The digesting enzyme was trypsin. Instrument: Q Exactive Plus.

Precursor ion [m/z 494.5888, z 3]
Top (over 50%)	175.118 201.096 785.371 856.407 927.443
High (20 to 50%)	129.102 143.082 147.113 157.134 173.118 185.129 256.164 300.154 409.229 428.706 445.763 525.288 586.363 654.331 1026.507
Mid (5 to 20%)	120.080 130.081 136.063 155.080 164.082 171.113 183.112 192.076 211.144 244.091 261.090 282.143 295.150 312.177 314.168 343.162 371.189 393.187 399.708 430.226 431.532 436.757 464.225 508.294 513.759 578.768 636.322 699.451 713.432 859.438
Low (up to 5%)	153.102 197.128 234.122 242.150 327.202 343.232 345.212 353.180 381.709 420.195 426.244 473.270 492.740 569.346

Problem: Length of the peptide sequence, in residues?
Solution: A total of 14 residues.

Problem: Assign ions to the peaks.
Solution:
y8 927.443
y7 856.407
y6 785.371
y1 175.118
y5 654.331
y4 525.288
b2 143.082
int(AL) 185.129
int(AL-CO) 157.134
int(AEV) 300.154
y9 1026.507
b3 256.164
y7(2+) 428.706
y8(2+) 464.225
y2 312.177
y9(2+) 513.759
int(LAE) 314.168
int(VA) 171.113
int(AEV-H2O) 282.143
int(AEVA) 371.189
y2-NH3 295.150
int(EN) 244.091
y5-H2O 636.322
y6(2+) 393.187
int(ENV) 343.162
int(ME) 261.090
int(VAA) 242.150
b4 327.202
y7-NH3(2+) 420.195

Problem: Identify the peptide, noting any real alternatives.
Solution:
  AALAEVAAMENVHR	99%

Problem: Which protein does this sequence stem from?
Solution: HMG box transcription factor BBX (BBX, Q8WY36), residues 900 to 913.

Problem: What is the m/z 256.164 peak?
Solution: The ion b3 accounts for m/z 256.164: the first 3 residues (AAL), charge 1+.

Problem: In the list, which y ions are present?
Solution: y1, y2, y4, y5, y6, y7, y8 and y9.

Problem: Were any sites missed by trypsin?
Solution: Zero.